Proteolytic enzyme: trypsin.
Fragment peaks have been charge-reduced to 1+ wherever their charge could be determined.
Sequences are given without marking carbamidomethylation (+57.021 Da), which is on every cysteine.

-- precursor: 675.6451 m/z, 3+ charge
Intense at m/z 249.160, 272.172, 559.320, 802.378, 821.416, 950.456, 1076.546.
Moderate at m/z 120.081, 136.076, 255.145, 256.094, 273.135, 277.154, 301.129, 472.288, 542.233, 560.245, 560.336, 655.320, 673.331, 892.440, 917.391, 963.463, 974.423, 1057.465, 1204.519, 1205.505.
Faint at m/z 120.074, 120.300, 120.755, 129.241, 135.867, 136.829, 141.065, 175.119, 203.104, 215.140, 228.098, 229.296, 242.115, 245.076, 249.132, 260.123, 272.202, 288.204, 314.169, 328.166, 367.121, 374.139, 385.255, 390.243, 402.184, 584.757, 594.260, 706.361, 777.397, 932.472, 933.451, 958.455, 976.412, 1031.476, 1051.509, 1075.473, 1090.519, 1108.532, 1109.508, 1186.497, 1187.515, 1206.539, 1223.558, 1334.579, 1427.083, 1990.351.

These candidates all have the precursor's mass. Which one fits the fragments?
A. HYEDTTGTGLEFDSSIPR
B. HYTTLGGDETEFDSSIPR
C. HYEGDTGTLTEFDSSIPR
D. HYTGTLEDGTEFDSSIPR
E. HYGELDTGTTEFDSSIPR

D (HYTGTLEDGTEFDSSIPR). In terms of matched b and y ions, the counts are 10 for A, 14 for B, 12 for C, 19 for D and 12 for E.

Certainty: 0.99
Marked peaks:
175.119  y1
272.172  y2
385.255  y3
472.288  y4
559.320  y5
821.416  y7
950.456  y8
1051.509  y9
1108.532  y10
1223.558  y11
301.129  b2
402.184  b3
560.245  b5
673.331  b6
802.378  b7
917.391  b8
974.423  b9
1075.473  b10
1204.519  b11
255.145  y2-NH3
1090.519  y10-H2O
1206.539  y11-NH3
1334.579  y12-H2O
542.233  b5-H2O
655.320  b6-H2O
328.166  b6-H2O 2+
1057.465  b10-H2O
1186.497  b11-H2O
273.135  a2
215.140  int TL
242.115  int TGT-H2O
245.076  int ED
260.123  int TGT
120.081  Imm-F
136.076  Imm-Y